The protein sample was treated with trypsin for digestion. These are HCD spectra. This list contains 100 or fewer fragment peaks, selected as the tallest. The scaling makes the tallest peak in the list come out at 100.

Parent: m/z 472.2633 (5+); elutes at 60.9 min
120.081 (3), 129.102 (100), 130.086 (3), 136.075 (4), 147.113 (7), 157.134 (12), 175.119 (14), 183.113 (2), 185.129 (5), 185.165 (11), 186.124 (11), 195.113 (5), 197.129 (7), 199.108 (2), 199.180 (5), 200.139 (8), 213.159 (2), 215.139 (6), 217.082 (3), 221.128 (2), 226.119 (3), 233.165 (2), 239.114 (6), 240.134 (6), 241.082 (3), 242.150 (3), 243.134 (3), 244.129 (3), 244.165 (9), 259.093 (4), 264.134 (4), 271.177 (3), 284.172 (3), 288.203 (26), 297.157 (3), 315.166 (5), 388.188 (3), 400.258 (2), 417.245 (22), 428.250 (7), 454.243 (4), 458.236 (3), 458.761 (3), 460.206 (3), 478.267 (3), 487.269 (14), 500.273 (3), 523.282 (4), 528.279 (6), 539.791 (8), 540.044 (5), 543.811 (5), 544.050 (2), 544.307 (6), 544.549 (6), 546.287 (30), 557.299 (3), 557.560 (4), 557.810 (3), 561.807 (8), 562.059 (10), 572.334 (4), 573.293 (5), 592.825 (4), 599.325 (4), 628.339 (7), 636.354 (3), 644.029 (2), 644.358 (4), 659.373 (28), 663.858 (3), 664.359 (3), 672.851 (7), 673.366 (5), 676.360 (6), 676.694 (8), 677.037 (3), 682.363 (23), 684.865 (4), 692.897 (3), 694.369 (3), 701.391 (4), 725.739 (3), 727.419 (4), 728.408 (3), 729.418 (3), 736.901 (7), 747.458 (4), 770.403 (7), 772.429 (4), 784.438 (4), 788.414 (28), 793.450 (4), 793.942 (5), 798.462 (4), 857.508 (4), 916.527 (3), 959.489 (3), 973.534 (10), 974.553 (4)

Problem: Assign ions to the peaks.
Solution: 175.119 -> y1, 288.203 -> y2, 417.245 -> y3, 546.287 -> y4, 659.373 -> y5, 788.414 -> y6, 458.761 -> y7++, 973.534 -> y8, 487.269 -> y8++, 543.811 -> y9++, 672.851 -> y11++, 736.901 -> y12++, 793.450 -> y13++, 644.029 -> y16+++, 682.363 -> y17+++, 185.129 -> b2, 428.250 -> b4, 772.429 -> b7, 636.354 -> b11++, 271.177 -> y2-NH3, 528.279 -> y4-H2O, 770.403 -> y6-H2O, 478.267 -> y8-H2O++, 599.325 -> y10-H2O++, 784.438 -> y13-H2O++, 157.134 -> a2, 400.258 -> a4, 186.124 -> int GK, 200.139 -> int AK, 215.139 -> int EI-CO, 217.082 -> int SE, 241.082 -> int EE-H2O, 243.134 -> int EI, 244.129 -> int KD, 259.093 -> int EE, 315.166 -> int AKD, 460.206 -> int KDSE, 500.273 -> int LKEE, 544.307 -> y9++ isotope, 644.358 -> y16+++ isotope

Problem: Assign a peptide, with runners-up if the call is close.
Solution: LAKDSEKLKEEIGKELEELR
Certainty: 0.99

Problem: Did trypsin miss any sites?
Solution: Yes; the enzyme missed 4, after K3, K7, K9 and K14.